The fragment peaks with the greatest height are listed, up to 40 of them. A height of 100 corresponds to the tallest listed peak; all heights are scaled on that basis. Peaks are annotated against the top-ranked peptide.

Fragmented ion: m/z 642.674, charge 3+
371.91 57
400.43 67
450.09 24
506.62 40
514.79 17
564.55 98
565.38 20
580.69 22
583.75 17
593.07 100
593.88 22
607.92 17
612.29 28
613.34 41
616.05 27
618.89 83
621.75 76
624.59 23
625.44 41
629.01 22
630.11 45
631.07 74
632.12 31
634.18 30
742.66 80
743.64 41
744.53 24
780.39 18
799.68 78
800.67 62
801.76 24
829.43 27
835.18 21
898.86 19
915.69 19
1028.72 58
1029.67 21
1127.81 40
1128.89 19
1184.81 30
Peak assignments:
- y8++, 371.91
- y9++, 400.43
- y10++, 450.09
- y11++, 506.62
- b9++, 514.79
- b10++, 564.55
- b11++, 593.07
- y8+, 742.66
- y8+ iso1, 743.64
- y9+, 799.68
- y16++, 835.18
- y10+, 898.86
- b8+, 915.69
- b9+, 1028.72
- b9+ iso1, 1029.67
- b10+, 1127.81
- b10+ iso1, 1128.89
- b11+, 1184.81
Putative peptide: AGEFTDFFLVGPGSAGLLK [90%]
Mods: none; Formula: C91H136N20O26; Monoisotopic mass: 1924.9935 Da; Share of listed intensity explained: 52%; Cleavages seen: 5 of 18; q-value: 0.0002; Observed mass: 1925.000 Da; Order not shown by the fragments: A1-E3, F4-F8, P12-K19

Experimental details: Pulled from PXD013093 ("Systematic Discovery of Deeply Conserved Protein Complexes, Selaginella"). Origin (species): Selaginella moellendorffii. Recorded for this sample: run type: fraction series; material: green tissue; extract: native protein extract, size exclusion chromatography; fraction: SEC fraction 23. Proteins were proteolysed with trypsin. Instrument: Orbitrap Fusion Lumos. Fragment masses are of low resolution, good to about 0.5 m/z.